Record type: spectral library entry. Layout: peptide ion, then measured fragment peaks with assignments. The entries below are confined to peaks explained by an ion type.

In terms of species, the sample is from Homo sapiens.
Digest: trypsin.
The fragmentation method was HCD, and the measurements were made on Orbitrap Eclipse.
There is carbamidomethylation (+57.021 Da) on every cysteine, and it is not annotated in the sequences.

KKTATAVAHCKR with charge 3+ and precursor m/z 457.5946
-----
110.071 = 100% immonium H
129.102 = 23% b2(2+)
175.120 = 3% y1
300.654 = 4% y4(2+)
451.920 = 5% precursor-NH3(3+)
452.256 = 7% precursor-NH3(3+) iso1
452.589 = 11% precursor-NH3(3+) iso2
463.242 = 5% y3
557.794 = 10% y10(2+)
600.306 = 3% y4
621.840 = 9% y11(2+)
671.341 = 7% y5
-----
Assignment confidence: 0.99